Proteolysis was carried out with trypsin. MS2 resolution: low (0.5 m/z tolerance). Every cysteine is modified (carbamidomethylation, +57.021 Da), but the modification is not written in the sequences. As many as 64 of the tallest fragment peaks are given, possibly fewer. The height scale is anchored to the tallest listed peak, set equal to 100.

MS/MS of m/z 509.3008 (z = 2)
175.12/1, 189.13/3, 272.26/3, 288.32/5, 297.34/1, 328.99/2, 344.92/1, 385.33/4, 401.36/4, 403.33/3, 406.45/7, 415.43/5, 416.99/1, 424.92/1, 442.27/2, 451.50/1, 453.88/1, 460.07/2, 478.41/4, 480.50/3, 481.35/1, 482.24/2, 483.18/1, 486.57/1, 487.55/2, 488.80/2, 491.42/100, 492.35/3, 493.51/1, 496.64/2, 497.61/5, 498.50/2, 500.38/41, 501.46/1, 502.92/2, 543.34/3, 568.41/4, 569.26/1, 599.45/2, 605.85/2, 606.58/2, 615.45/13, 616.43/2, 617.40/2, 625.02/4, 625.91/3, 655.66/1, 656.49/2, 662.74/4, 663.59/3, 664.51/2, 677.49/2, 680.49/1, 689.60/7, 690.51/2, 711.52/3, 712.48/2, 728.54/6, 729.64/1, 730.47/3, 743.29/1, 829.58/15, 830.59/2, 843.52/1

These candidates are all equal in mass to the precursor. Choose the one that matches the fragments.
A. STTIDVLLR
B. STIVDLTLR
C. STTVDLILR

A; STTIDVLLR. For the b and y ions, the match counts are 13 for A, 9 for B and 10 for C.

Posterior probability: 99%
Peak identities: 189.13 b2 | 272.26 b3-H2O | 288.32 y2 | 385.33 b4-H2O | 401.36 y3 | 403.33 b4 | 415.43 y7 2+ | 615.45 y5 | 616.43 y5 M+1 | 711.52 y6-NH3 | 728.54 y6 | 729.64 y6 M+1 | 730.47 b7 | 829.58 y7 | 830.59 y7 M+1